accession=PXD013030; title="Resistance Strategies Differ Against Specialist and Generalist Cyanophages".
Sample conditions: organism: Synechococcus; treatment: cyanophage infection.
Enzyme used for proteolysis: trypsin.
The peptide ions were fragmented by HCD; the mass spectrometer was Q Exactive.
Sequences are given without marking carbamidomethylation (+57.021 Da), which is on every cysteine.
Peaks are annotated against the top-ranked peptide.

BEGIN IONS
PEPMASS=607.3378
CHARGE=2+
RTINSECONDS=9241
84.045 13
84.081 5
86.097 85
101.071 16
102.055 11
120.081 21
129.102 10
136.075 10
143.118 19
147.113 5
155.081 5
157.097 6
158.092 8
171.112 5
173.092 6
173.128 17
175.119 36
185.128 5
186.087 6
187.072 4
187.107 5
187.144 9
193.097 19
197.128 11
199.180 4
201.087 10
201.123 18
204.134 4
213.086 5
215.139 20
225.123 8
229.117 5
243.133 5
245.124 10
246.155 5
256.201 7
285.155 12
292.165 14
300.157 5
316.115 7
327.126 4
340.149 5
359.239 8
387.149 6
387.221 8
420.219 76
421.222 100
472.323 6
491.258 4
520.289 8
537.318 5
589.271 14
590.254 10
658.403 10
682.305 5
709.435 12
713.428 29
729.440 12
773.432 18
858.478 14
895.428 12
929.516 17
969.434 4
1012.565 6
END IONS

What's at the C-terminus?
That is arginine (R).

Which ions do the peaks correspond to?
84.045: immonium E-H2O
86.097: immonium L/I
101.071: immonium Q
102.055: immonium E
129.102: a2
157.097: b2
158.092: y1-NH3
175.119: y1
246.155: y2
285.155: b3
359.239: y3
472.323: y4
520.289: y9-H2O 2+
658.403: y5
729.440: y6
858.478: y7
929.516: y8

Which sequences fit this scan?
1) VGQAEAWLLAR (confidence 99%)

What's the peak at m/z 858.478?
m/z 858.478 is identified as y7, representing the last 7 residues (EAWLLAR), charge 1+.

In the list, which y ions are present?
y1, y2, y3, y4, y5, y6, y7 and y8.

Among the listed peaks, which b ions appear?
b2 and b3.